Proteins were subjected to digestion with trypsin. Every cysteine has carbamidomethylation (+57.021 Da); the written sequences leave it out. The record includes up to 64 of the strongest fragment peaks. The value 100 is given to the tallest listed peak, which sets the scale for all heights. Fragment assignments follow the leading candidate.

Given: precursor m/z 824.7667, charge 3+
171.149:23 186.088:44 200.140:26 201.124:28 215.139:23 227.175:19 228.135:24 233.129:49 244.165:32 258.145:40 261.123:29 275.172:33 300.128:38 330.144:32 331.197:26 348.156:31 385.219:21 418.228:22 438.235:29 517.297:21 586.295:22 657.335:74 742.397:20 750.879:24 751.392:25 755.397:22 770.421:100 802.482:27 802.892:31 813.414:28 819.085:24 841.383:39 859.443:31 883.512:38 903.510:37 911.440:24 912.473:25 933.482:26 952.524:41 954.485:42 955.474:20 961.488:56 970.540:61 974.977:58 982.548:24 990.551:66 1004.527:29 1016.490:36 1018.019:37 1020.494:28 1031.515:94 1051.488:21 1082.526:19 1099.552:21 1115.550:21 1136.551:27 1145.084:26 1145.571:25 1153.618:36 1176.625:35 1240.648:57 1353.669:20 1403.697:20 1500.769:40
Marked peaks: 275.172 is y2, 438.235 is y3, 755.397 is y6, 982.548 is y8, 1176.625 is y10, 841.383 is b7, 954.485 is b8, 1082.526 is b9, 1353.669 is b12, 802.892 is b14++, 859.443 is b15++, 961.488 is b17++, 1018.019 is b18++, 1099.552 is b19++, 258.145 is y2-NH3, 1500.769 is y13-H2O, 751.392 is y13-NH3++, 819.085 is precursor-NH3+++
Candidates:
* YRTDTGFLQTLGHNLFGIYQK (0.90)
Mods: none
Chemical formula: C114H170N30O32
Calculated mass: 2471.2597 Da
Precursor mass error: +7.5 ppm
Taxon: Homo sapiens
Precursor neutral mass: 2471.278 Da